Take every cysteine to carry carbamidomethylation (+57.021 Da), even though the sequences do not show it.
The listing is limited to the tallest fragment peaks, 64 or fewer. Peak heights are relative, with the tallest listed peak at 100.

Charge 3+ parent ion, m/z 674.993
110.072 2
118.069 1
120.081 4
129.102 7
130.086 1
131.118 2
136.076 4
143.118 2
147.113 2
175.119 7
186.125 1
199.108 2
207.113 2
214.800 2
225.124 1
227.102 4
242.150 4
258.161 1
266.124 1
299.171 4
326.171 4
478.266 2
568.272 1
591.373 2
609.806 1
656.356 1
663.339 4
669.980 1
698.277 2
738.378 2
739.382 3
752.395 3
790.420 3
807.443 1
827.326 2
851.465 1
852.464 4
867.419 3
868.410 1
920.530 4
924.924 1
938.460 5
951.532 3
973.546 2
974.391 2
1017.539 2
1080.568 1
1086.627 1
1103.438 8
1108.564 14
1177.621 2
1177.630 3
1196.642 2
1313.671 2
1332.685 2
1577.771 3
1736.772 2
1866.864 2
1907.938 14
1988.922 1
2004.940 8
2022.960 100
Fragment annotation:
- y(1) +R, 175.12
- y(4) +FLR, 591.37
- y(6) +SE, 807.44
- y(7) +I, 920.53
- y(9) +FE, 1196.64
- y(10)²⁺ +E, 663.34
- y(12) +HD, 1577.77
- y(15) +SSR, 1907.94
- b(6), 698.28
- b(7) +E, 827.33
- b(8) +F, 974.39
- b(9) +E, 1103.44
- b(15)²⁺, 924.92
- y(6)-NH3, 790.42
- parent, 2022.96
- Imm-H, 110.07
- Imm-F, 120.08
First choice: DSSRHDEFEISEFLRR
Estimated confidence: confident, 99%
Modifications: none
Matched intensity: 58%
Source protein: Glutamate decarboxylase (LOC100831298, I1GNX4)
Precursor neutral mass: 2021.957 Da

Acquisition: Species of origin: Brachypodium distachyon. Experimental condition: material: leaf; health: healthy; extract: co-immunoprecipitation eluate, in-gel trypsin digest. The peptides result from digestion with trypsin. Instrument used: Q Exactive HF. Multiply charged fragments may be listed at their singly charged m/z, since the data were charge-deconvoluted.